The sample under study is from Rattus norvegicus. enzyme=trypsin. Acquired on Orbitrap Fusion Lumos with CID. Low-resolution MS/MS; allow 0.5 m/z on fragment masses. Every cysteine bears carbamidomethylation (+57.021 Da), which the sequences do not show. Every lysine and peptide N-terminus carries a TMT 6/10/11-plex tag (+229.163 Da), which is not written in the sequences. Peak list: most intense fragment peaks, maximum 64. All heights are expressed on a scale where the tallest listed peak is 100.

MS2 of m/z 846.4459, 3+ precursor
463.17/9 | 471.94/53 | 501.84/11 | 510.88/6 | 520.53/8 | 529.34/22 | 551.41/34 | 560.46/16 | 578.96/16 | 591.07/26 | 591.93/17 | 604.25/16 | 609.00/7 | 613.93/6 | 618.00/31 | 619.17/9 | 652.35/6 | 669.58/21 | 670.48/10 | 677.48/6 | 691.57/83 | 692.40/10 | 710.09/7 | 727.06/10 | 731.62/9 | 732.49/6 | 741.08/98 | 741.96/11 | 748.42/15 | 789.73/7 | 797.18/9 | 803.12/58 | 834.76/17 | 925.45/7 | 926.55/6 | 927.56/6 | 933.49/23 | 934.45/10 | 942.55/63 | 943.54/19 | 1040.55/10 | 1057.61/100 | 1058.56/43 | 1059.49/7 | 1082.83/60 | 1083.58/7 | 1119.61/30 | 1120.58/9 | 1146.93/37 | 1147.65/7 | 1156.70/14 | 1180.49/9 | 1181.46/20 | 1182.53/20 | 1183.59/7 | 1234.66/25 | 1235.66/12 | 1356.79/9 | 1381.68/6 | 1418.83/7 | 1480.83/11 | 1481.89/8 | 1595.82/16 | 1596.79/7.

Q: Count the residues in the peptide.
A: Residues: 18.

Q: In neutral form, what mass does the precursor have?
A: Multiplying (m/z − 1.00728) by 3 gives a neutral mass of 2536.316 Da.

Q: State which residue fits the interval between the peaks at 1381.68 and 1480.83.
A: Gap of 99.15 observed, consistent with residue mass 99.07 for valine (V).

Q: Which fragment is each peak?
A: 471.94: y6^2; 510.88: b7^2; 529.34: y7^2; 560.46: b8^2; 578.96: y8^2; 609.00: b9-H2O^2; 618.00: b9^2; 652.35: y9^2; 691.57: b10^2; 710.09: y10^2; 731.62: y4; 741.08: b11^2; 748.42: b4; 803.12: y12^2; 933.49: b6; 934.45: b6+i; 942.55: y6; 943.54: y6+i; 1040.55: y7-NH3; 1057.61: y7; 1058.56: y7+i; 1082.83: b15^2; 1119.61: b8; 1120.58: b8+i; 1146.93: b16^2; 1156.70: y8; 1234.66: b9; 1235.66: b9+i; 1381.68: b10; 1418.83: y10; 1480.83: b11; 1481.89: b11+i; 1595.82: b12; 1596.79: b12+i

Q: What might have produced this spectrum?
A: IEFEGQSVDFVDPNKQNL
Probability correct: 99%

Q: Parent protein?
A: Carbamoyl-phosphate synthase [ammonia], mitochondrial (Cps1, P07756), residues 183 to 200.

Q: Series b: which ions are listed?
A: b4, b6, b7, b8, b9, b10, b11, b12, b15 and b16.

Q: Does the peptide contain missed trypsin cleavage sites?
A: The peptide has 1, after K15.